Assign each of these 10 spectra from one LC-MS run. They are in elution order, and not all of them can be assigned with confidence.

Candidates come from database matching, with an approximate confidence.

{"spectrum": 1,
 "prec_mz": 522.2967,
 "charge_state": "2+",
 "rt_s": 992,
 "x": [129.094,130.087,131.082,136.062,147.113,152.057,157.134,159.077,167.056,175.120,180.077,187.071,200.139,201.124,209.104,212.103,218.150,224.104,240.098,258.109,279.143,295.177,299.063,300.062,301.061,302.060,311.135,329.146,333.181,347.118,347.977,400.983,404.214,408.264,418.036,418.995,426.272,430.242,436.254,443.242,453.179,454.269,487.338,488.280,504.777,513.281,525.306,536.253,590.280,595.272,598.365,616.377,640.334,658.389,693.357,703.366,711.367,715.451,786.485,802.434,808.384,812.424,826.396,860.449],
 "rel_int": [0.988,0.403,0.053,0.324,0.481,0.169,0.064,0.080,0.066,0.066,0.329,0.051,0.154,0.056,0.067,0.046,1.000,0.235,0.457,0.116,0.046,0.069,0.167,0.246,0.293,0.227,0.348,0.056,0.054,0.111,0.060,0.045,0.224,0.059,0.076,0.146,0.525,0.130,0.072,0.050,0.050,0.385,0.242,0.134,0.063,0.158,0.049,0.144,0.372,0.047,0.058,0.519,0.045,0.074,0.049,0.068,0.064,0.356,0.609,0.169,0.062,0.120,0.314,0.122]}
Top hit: EQAVEAIRK
Probability correct: 99%
Could also be: none in contention
Chemical formula: C44H78N14O15; Theoretical neutral mass: 1042.5771 Da; Error: +1.7 ppm; Share of listed intensity explained: 29%; Order taken from the database: E1-Q2, A6-R8
Assignments: {"y7+": 786.485, "y5+": 616.377, "y1+": 147.113, "b2-H2O+": 240.098, "y1-NH3+": 130.087, "y6+": 715.451, "b3-H2O+": 311.135, "y4+": 487.338, "b2+": 258.109, "y5-H2O+": 598.365, "b3+": 329.146}

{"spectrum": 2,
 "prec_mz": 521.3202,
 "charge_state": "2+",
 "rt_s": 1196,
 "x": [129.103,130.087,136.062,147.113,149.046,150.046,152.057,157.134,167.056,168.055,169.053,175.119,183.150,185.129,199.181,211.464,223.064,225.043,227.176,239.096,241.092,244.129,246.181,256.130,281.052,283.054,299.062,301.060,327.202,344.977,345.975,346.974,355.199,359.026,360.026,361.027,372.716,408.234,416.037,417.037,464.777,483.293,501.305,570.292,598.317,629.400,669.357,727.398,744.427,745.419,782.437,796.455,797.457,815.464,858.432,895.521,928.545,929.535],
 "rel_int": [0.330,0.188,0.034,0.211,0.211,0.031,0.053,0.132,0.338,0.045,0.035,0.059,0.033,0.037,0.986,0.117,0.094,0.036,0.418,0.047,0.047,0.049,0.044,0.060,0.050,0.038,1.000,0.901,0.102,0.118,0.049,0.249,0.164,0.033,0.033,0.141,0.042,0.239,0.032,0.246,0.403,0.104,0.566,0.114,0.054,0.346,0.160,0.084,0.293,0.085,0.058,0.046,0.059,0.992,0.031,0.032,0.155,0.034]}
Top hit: LLADKPSAVK
Probability correct: 99%
Could also be: none in contention
Chemical formula: C47H84N12O14; Theoretical neutral mass: 1040.6230 Da; Error: +2.7 ppm; Share of listed intensity explained: 56%; Order taken from the database: P6-A8
Assignments: {"y8+": 815.464, "a2+": 199.181, "y5+": 501.305, "b2+": 227.176, "y9++": 464.777, "y6+": 629.400, "y1-H2O+": 129.103, "y7+": 744.427, "y8++": 408.234, "y1+": 147.113, "y1-NH3+": 130.087, "internal PSAV": 355.199, "y9+": 928.545, "internal LA-CO": 157.134, "y5-H2O+": 483.293, "y7-NH3+": 727.398, "internal PSA": 256.130, "y8-H2O+": 797.457, "internal DK": 244.129, "b8+": 796.455, "y2+": 246.181, "y7++": 372.716, "internal LA": 185.129, "b9+": 895.521}

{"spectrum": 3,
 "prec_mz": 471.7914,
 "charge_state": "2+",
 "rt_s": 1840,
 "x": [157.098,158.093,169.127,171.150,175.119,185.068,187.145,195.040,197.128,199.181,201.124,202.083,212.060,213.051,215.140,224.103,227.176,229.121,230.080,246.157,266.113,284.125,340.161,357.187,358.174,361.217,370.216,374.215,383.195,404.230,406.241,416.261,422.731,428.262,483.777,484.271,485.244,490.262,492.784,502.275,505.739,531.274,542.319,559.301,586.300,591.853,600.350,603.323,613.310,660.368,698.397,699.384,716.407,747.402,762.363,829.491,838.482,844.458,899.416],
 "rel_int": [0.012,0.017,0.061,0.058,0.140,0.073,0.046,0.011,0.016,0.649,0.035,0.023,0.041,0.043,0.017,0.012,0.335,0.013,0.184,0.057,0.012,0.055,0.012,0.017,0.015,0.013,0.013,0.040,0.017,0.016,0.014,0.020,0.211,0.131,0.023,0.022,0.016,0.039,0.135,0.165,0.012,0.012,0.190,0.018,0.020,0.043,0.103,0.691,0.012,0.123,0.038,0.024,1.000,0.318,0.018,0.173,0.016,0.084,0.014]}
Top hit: LLITQQAR
Probability correct: 99%
Could also be: none in contention
Chemical formula: C41H75N13O12; Theoretical neutral mass: 941.5658 Da; Error: +2.6 ppm; Share of listed intensity explained: 61%; Order taken from the database: none
Assignments: {"y6+": 716.407, "y5+": 603.323, "a2+": 199.181, "b2+": 227.176, "y7+": 829.491, "y4+": 502.275, "y1+": 175.119, "y2+": 246.157, "internal IT-CO": 187.145, "y3+": 374.215, "y6-H2O+": 698.397, "y6-NH3+": 699.384, "y5-NH3+": 586.300, "y1-NH3+": 158.093, "y3-NH3+": 357.187, "internal IT": 215.140, "y4-NH3+": 485.244, "internal TQQ": 358.174, "y7-H2O++": 406.241, "internal TQQ-H2O": 340.161}
Another precursor seems to contribute: VPSGLESVR (2+, m/z 472.27): b2+ 197.128, y3+ 361.217, y4+ 490.262, y6+ 660.368, y7+ 747.402, y8+ 844.458

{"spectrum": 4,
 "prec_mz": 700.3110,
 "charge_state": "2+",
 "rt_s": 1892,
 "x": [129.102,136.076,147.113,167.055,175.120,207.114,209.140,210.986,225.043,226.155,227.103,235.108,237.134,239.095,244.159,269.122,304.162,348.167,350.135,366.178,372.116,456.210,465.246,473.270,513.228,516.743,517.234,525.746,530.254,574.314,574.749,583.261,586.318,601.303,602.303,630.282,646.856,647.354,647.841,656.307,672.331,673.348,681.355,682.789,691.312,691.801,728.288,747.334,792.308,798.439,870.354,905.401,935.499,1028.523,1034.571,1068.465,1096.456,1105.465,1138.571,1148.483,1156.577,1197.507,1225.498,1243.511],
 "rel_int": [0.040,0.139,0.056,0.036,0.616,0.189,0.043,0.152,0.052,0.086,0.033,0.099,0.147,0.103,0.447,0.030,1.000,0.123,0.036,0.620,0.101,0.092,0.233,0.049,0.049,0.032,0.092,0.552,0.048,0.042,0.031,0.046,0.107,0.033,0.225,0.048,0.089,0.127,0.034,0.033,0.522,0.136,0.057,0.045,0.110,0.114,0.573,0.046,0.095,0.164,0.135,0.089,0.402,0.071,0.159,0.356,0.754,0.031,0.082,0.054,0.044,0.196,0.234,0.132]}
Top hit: MLQC(cam)EPEHAER
Probability correct: 50%
Could also be: another sequence or form, probability 50%
Assignments: {"y2+": 304.162, "b9+": 1096.456, "y1+": 175.120, "a9+": 1068.465, "b10+": 1225.498, "a10+": 1197.507, "b7-H2O+": 870.354, "precursor-NH3++": 691.801, "precursor-H2O++": 691.312}
Another precursor seems to contribute: DIHVHVPEGATPK (2+, m/z 700.37): y1+ 147.113, b3+ 366.178, b4+ 465.246, y5+ 473.270, b5+ 602.303, y8+ 798.439, y9+ 935.499, b11+ 1156.577

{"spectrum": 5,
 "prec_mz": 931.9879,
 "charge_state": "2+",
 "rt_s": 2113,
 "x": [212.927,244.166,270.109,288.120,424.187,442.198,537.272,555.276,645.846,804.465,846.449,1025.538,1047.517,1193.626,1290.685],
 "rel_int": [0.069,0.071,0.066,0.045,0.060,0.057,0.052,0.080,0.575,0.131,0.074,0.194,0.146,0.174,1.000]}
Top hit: GETITAPPAPAAAQNASAPK
Probability correct: 90%
Could also be: none in contention
Chemical formula: C80H131N23O28; Theoretical neutral mass: 1861.9534 Da; Error: +4.2 ppm; Share of listed intensity explained: 79%; Order taken from the database: G1-T3, I4-A6, P8-A9, P10-A18, P19-K20
Assignments: {"y14+": 1290.685, "y14++": 645.846, "y11+": 1025.538, "y13+": 1193.626, "b6-H2O+": 555.276, "y2+": 244.166, "b3-H2O+": 270.109, "b3+": 288.120}

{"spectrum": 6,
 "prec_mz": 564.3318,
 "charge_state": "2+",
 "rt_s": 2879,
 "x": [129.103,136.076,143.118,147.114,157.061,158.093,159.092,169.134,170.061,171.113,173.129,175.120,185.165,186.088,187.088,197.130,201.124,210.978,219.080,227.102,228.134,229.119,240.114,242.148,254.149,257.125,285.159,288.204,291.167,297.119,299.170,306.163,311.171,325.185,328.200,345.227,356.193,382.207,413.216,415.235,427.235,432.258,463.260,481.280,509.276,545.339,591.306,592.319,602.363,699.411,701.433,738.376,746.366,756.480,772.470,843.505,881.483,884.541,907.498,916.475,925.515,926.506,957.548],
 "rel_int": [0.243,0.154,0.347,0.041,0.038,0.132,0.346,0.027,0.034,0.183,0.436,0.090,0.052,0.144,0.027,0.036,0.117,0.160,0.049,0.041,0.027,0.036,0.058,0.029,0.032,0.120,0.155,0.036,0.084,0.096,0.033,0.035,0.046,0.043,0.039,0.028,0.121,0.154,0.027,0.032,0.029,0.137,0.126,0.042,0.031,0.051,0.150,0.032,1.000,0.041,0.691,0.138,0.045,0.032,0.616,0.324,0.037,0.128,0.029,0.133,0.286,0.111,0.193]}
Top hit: GLNAAVGISGLR
Probability correct: 99%
Could also be: none in contention
Chemical formula: C48H86N16O15; Theoretical neutral mass: 1126.6459 Da; Error: +2.8 ppm; Share of listed intensity explained: 62%; Order taken from the database: G1-L2
Assignments: {"y6+": 602.363, "y7+": 701.433, "y8+": 772.470, "internal IS-CO": 173.129, "a2+": 143.118, "y9+": 843.505, "y10+": 957.548, "b2+": 171.113, "b3+": 285.159, "internal NA": 186.088, "y4+": 432.258, "y1-NH3+": 158.093, "b4+": 356.193, "internal NAA": 257.125, "internal IS": 201.124, "y1+": 175.120, "y5+": 545.339, "y3-NH3+": 328.200, "y2+": 288.204, "internal LNA": 299.170, "y4-NH3+": 415.235, "b6-NH3+": 509.276, "b5+": 427.235, "internal AAV": 242.148, "y3+": 345.227, "internal LN": 228.134}

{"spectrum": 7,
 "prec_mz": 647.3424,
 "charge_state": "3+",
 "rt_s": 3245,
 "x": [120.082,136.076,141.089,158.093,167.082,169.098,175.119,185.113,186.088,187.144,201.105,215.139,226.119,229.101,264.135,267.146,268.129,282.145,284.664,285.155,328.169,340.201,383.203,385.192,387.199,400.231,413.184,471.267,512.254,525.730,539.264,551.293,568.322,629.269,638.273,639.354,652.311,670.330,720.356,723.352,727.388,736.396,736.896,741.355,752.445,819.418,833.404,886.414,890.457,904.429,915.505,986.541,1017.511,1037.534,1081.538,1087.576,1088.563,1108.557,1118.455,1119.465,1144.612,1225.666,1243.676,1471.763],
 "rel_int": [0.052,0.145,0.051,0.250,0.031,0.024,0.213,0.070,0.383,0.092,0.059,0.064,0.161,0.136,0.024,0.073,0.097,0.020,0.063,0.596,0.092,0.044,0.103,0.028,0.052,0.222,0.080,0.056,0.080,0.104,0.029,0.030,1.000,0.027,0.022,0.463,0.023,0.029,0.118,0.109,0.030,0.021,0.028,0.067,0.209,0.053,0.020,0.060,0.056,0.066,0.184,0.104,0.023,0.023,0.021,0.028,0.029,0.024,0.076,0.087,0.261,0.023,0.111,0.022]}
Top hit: NAVPSPMVGTAYLAPAPGAR
Probability correct: 99%
Could also be: none in contention
Chemical formula: C86H138N24O25S; Theoretical neutral mass: 1938.9986 Da; Error: +3.5 ppm; Share of listed intensity explained: 79%; Order taken from the database: N1-A2, P4-S5, P6-M7, P17-A19
Assignments: {"y6+": 568.322, "b3+": 285.155, "y7+": 639.354, "b2+": 186.088, "y12+": 1144.612, "a2+": 158.093, "y4+": 400.231, "y1+": 175.119, "y8+": 752.445, "y9+": 915.505, "internal APG": 226.119, "imm(Y)": 136.076, "internal PM": 229.101, "y13+": 1243.676, "y10+": 986.541, "y4-NH3+": 383.203, "b3-NH3+": 268.129, "internal PMV": 328.169, "internal PSPMV": 512.254, "internal PSPM": 413.184, "b3-H2O+": 267.146, "y6++": 284.664, "internal PM-CO": 201.105, "y5+": 471.267, "y17-H2O++": 819.418, "y6-NH3+": 551.293, "y15-H2O++": 727.388, "internal PMVG": 385.192, "y11+": 1087.576, "y15++ M+1": 736.896, "internal AP": 169.098, "internal PSP-H2O": 264.135, "y13-H2O+": 1225.666, "y15+": 1471.763, "y15++": 736.396, "internal PSP": 282.145}

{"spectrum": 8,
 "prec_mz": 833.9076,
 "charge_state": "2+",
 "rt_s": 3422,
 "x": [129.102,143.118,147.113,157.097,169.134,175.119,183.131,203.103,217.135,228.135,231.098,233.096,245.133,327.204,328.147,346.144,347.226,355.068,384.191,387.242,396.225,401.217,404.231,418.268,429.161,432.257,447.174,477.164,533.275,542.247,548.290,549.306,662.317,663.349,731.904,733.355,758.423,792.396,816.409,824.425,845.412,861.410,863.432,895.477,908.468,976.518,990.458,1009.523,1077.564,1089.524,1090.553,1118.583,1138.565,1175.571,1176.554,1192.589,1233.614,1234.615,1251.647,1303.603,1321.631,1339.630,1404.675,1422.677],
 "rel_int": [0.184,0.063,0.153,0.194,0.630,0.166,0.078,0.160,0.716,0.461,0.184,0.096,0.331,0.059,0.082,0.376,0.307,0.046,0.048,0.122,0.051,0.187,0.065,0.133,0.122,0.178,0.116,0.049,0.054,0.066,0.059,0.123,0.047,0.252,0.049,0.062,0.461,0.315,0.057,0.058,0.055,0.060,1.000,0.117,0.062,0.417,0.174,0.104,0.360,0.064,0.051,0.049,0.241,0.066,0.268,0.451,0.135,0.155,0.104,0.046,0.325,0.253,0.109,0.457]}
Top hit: LMTEDTIAENMASIK
Probability correct: 99%
Could also be: none in contention
Chemical formula: C69H119N17O26S2; Theoretical neutral mass: 1665.7954 Da; Error: +3.2 ppm; Share of listed intensity explained: 53%; Order taken from the database: L1-M2, S13-I14
Assignments: {"y8+": 863.432, "a2+": 217.135, "y13+": 1422.677, "y11+": 1192.589, "y9+": 976.518, "y10+": 1077.564, "b2+": 245.133, "y12+": 1321.631, "y7+": 792.396, "y3+": 347.226, "y6+": 663.349, "y1-H2O+": 129.102, "internal TE": 231.098, "internal TE-CO": 203.103, "y1+": 147.113, "y4+": 418.268, "y5+": 549.306, "internal TEDT": 447.174, "y13-H2O+": 1404.675, "internal MT": 233.096, "y11-NH3+": 1175.571, "y8-H2O+": 845.412, "internal MTED": 477.164}
Another precursor seems to contribute: FGPLLENHPIFPER (2+, m/z 833.44): y1+ 175.119, y3+ 401.217, y6+ 758.423, y7+ 895.477, b8+ 908.468, y8+ 1009.523, y9+ 1138.565, y10+ 1251.647

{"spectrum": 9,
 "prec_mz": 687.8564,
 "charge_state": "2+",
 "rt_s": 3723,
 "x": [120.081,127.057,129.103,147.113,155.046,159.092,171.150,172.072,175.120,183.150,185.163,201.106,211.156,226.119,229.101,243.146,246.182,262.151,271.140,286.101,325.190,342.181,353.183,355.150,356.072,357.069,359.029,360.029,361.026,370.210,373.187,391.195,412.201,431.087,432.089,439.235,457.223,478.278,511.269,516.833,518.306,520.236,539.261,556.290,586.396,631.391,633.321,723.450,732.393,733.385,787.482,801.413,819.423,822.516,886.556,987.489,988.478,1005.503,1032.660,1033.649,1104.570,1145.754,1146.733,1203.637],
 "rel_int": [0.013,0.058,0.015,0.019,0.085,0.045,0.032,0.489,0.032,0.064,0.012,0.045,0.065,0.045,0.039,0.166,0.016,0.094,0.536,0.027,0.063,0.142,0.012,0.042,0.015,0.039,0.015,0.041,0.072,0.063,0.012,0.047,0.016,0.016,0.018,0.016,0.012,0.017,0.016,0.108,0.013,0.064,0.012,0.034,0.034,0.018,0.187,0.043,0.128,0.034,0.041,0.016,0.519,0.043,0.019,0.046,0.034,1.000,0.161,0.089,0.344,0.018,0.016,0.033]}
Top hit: GNVVWSVIEESR
Probability correct: 99%
Could also be: none in contention
Chemical formula: C60H95N17O20; Theoretical neutral mass: 1373.6939 Da; Error: +3.1 ppm; Share of listed intensity explained: 71%; Order taken from the database: G1-N2
Assignments: {"y8+": 1005.503, "b3+": 271.140, "y7+": 819.423, "b2+": 172.072, "y9+": 1104.570, "y5+": 633.321, "a3+": 243.146, "y6+": 732.393, "y2+": 262.151, "b2-NH3+": 155.046, "y4+": 520.236, "b4+": 370.210, "y3+": 391.195, "y8-H2O+": 987.489, "imm(W)": 159.092, "b5+": 556.290, "y8-NH3+": 988.478, "y10+": 1203.637, "y1+": 175.120, "y7-H2O+": 801.413, "b5-NH3+": 539.261, "y3-H2O+": 373.187, "b4-NH3+": 353.183}
Another precursor seems to contribute: MPLPLVHALGVVK (2+, m/z 687.42): y1+ 147.113, b2+ 229.101, y2+ 246.182, b4+ 439.235, y6+ 586.396, y7+ 723.450, y8+ 822.516, y10+ 1032.660

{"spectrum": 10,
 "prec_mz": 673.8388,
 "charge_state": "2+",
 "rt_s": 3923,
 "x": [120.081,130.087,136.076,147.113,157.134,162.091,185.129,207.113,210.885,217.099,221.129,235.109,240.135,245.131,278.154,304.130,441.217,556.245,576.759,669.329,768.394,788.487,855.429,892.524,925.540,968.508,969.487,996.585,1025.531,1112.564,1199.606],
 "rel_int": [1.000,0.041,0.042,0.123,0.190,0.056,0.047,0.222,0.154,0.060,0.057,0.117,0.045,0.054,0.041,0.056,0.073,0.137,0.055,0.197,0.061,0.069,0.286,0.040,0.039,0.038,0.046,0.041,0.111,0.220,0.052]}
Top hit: FSSGLSVLDYMK
Probability correct: 99%
Could also be: none in contention
Chemical formula: C61H95N13O19S; Theoretical neutral mass: 1345.6588 Da; Error: +3.2 ppm; Share of listed intensity explained: 76%; Order taken from the database: none
Assignments: {"imm(F)": 120.081, "y7+": 855.429, "a2+": 207.113, "y10+": 1112.564, "y5+": 669.329, "y4+": 556.245, "y1+": 147.113, "b2+": 235.109, "y9+": 1025.531, "y3+": 441.217, "y6+": 768.394, "b2-H2O+": 217.099, "b3-H2O+": 304.130, "y11+": 1199.606, "imm(Y)": 136.076, "y2+": 278.154, "y1-NH3+": 130.087, "y8+": 968.508}

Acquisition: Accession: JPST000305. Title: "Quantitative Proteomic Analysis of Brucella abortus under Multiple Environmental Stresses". Origin (species): Brucella abortus. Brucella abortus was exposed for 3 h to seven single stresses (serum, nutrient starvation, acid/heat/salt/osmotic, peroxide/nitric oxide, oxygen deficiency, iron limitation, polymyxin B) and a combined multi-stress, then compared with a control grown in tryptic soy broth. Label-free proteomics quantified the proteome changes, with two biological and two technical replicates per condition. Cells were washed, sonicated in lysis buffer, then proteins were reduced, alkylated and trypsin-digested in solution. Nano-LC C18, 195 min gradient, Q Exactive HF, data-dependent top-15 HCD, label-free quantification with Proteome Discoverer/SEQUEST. The sample: strain: 104-M; material: cells. The proteins underwent trypsin digestion.